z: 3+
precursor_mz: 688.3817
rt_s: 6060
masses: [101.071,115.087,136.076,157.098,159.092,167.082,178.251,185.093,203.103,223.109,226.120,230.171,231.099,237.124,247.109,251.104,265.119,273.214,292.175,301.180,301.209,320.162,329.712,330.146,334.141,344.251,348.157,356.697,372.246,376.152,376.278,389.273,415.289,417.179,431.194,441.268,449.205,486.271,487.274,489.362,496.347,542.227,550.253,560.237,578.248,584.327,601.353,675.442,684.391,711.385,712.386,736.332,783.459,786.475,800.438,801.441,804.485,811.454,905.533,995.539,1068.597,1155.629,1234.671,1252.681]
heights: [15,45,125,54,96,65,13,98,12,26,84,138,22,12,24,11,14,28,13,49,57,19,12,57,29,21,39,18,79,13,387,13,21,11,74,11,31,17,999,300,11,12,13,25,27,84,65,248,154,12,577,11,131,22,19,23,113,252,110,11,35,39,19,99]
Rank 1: [+229.1629]-AADPQVPSYTEWLK[+229.1629] (99%)
Error: +4.4 ppm
Matched intensity: 90%
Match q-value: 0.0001
Protein match: Peptidase M24 (Dhaf_4587, B8FWU0)
Measured neutral mass: 2062.123 Da
Residues the ladder does not order: none
Labelled peaks:
ion	m/z
y1	376.28
y2	489.36
y3	675.44
y4	804.49
y5	905.53
y6	1068.60
y7	1155.63
y8	1252.68
b1	301.21
b2	372.25
b3	487.27
b4	584.33
b5	712.39
b6	811.45
b8	995.54
y3-NH3^2	329.71
y4-H2O	786.48
y8-H2O	1234.67
a1	273.21
a2	344.25
a5	684.39
a6	783.46
int PS-CO	157.10
int PS-H2O	167.08
int PS	185.09
int TE-CO	203.10
int SY-CO	223.11
int PQ	226.12
int TE	231.10
int YT-CO	237.12
int YT-H2O	247.11
int SY	251.10
int YT	265.12
int PSY-H2O	330.15
int PSY	348.16
int TEW	417.18
int PSYT	449.21
int PSYTE	578.25
Imm-Q	101.07
Imm-Y	136.08
Imm-W	159.09
cleaved tag	230.17

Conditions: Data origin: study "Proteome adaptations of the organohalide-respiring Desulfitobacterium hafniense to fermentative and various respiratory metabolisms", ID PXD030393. The sample was obtained from Desulfitobacterium hafniense DCB-2. Experimental condition: strain: DCB-2; material: cells; extract: OFF-Gel peptide fraction; fraction: 01. Digestion: trypsin. Fragment spectra were generated by HCD and measured on Orbitrap Fusion Lumos.